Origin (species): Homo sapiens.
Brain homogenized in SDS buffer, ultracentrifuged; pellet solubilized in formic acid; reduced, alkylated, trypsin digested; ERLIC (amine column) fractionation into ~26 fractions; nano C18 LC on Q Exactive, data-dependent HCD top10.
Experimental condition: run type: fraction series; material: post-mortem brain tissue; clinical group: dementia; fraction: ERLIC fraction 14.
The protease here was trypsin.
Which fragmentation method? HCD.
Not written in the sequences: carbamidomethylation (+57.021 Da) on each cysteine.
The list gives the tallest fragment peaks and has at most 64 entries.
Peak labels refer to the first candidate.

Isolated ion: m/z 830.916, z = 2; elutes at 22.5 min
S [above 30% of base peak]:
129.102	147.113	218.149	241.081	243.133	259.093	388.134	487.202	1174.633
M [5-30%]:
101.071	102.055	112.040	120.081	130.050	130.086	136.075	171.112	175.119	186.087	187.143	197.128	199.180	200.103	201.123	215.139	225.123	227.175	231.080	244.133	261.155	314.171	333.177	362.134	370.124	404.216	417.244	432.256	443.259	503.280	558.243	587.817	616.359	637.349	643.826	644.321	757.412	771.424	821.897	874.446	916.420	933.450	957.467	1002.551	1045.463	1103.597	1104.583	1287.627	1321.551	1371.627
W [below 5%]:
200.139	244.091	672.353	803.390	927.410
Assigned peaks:
- 102.055: a1
- 129.102: y1-H2O
- 130.050: b1
- 130.086: y1-NH3
- 147.113: y1
- 171.112: VA internal
- 200.139: y2-H2O
- 201.123: y2-NH3
- 215.139: EL-CO internal
- 218.149: y2
- 225.123: EL-H2O internal
- 241.081: b2-H2O
- 243.133: EL internal
- 259.093: b2
- 333.177: y3
- 370.124: b3-H2O
- 388.134: b3
- 404.216: y4
- 487.202: b4
- 503.280: y5
- 558.243: b5
- 587.817: y11²⁺
- 616.359: y6
- 637.349: y12²⁺
- 821.897: parent-H2O²⁺
- 874.446: y8
- 916.420: b8
- 1002.551: y9
- 1045.463: b9
- 1103.597: y10
- 1174.633: y11
Likeliest peptide: [Acetyl]-SEEVATKEELVADAK
Reliability: very high
Competing matches: none close
Molecular formula: C70H117N17O29
Calculated monoisotopic mass: 1659.8203 Da
Share of listed intensity explained: 72%
Source protein: Neurofilament medium polypeptide (NEFM, P07197)
Location: 592-606
Measured neutral mass: 1659.817 Da